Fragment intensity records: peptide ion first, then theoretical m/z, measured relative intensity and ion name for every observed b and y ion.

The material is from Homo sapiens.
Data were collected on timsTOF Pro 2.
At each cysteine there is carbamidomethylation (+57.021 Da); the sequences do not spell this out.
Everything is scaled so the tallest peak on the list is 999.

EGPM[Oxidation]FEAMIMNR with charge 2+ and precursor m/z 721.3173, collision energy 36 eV
284.124[77](b3) 289.162[235](y2) 420.202[470](y3)
431.159[111](b4) 533.286[999](y4) 578.228[232](b5)
664.327[514](y5) 707.271[236](b6) 735.364[701](y6)
778.308[154](b7) 864.407[414](y7) 909.348[215](b8)
1011.475[474](y8) 1158.510[116](y9)

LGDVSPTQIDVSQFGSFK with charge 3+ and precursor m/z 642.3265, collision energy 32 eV
286.140[381](b3) 438.235[312](y4) 472.240[726](b5)
569.293[241](b6) 585.303[478](y5) 670.341[690](b7)
713.362[472](y6) 727.370[608](y13++) 798.399[491](b8)
800.394[999](y7) 899.462[540](y8) 1014.489[329](y9)
1026.510[348](b10) 1127.573[322](y10) 1212.611[208](b12)

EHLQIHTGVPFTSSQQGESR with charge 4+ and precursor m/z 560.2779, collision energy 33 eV
262.151[559](y2) 448.215[999](y4) 458.735[713](b8++)
508.251[293](b4) 508.270[754](b9++) 576.274[77](y5)
704.332[141](y6) 878.396[336](y8) 916.464[135](b8)
1015.532[350](b9)

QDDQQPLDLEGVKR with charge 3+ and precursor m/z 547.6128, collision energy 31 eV
244.093[377](b2) 351.219[800](y6++) 359.120[450](b3)
459.304[573](y4) 487.178[699](b4) 513.801[660](y9++)
577.830[255](y10++) 588.346[636](y5) 615.237[957](b5)
701.430[650](y6) 712.290[363](b6) 816.457[999](y7)
929.541[335](y8) 940.401[468](b8) 1026.594[402](y9)
1154.653[419](y10)

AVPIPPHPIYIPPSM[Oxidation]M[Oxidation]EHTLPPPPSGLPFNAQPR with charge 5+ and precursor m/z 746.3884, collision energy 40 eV
381.250[983](b4) 471.267[686](y4) 543.311[835](b10++)
575.355[886](b6) 585.310[697](y5) 640.841[999](y12++)
732.379[364](y6) 737.894[518](y14++) 829.432[850](y7)
1183.622[318](y11)

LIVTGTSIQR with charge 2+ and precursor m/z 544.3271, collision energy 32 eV
227.175[421](b2) 326.244[168](b3) 416.262[97](y3)
427.292[29](b4) 503.294[153](y4) 585.361[223](b6)
604.341[310](y5) 661.363[226](y6) 672.393[124](b7)
762.410[768](y7) 785.477[115](b8) 861.479[999](y8)
974.563[124](y9)

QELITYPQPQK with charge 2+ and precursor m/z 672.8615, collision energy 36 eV
258.108[379](b2) 275.171[348](y2) 371.193[307](b3)
372.224[999](y3) 500.283[284](y4) 597.336[635](y5)
748.388[325](b6) 760.399[410](y6) 861.446[904](y7)
974.531[233](y8) 1087.615[195](y9) 1198.610[282](b10)

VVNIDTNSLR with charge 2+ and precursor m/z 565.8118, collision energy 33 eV
313.187[981](b3) 375.235[794](y3) 489.278[684](y4)
590.326[570](y5) 705.353[547](y6) 818.437[999](y7)
932.480[817](y8) 1031.548[274](y9)

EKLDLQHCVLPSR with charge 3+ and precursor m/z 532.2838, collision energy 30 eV
359.204[473](y3) 434.727[546](y7++) 472.288[45](y4)
555.298[999](y9++) 571.356[404](y5) 669.353[628](y11++)
731.387[330](y6) 733.401[359](y12++)

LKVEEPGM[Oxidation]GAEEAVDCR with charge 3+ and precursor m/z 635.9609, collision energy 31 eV
242.186[194](b2) 275.126[594](y4++) 335.150[559](y2)
341.255[277](b3) 377.211[241](b7++) 439.687[215](y7++)
450.177[545](y3) 450.728[272](b8++) 470.297[234](b4)
479.239[393](b9++) 503.717[154](y9++) 514.758[320](b10++)
549.245[841](y4) 577.234[50](y10++) 579.279[209](b11++)
599.340[999](b5) 605.745[116](y11++) 620.282[516](y5)
643.800[381](b12++) 654.271[688](y12++) 679.319[226](b13++)
696.393[188](b6) 718.793[133](y13++) 728.853[174](b14++)
749.325[799](y6) 753.414[246](b7) 832.848[119](y15++)
878.367[717](y7) 896.896[180](y16++) 900.450[172](b8)
949.404[122](y8) 957.471[261](b9) 1006.426[155](y9)
1028.508[223](b10) 1153.461[108](y10) 1157.551[78](b11)
1210.483[107](y11) 1286.593[105](b12) 1357.630[70](b13)